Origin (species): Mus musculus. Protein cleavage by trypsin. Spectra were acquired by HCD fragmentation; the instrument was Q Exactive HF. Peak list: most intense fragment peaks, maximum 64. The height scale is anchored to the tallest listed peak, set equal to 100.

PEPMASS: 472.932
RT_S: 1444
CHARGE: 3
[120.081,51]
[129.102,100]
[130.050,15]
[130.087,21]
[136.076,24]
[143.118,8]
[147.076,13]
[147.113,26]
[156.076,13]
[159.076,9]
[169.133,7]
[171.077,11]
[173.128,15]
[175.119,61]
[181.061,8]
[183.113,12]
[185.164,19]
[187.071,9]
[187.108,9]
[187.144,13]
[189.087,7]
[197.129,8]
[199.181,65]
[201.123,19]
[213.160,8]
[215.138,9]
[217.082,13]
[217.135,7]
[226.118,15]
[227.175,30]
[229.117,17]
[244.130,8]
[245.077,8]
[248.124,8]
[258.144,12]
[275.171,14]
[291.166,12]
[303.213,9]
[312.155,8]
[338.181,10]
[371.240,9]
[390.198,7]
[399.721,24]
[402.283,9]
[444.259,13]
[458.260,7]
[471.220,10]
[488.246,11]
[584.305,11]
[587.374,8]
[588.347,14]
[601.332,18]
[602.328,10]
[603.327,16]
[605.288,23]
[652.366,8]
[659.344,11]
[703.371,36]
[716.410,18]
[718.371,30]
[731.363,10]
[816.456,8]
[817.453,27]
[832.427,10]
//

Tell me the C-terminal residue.
Arginine, symbol R.

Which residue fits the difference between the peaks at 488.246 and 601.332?
Peak-to-peak difference 113.086; matches leucine or isoleucine (L/I), residue mass 113.084.

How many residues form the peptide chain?
The peptide has 13 residues.

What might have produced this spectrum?
- KSTGNLLDDAVKR 99%

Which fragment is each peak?
175.119 (y1 +R) | 303.213 (y2 +K) | 402.283 (y3 +V) | 588.347 (y5 +DA) | 703.371 (y6 +D) | 816.456 (y7 +L) | 488.246 (b5) | 601.332 (b6 +L) | 399.721 (y7-H2O++) | 471.220 (b5-NH3) | 584.305 (b6-NH3)

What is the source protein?
Growth arrest-specific protein 2 (Gas2, P11862), residues 197 to 209.

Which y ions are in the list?
y1, y2, y3, y5, y6 and y7.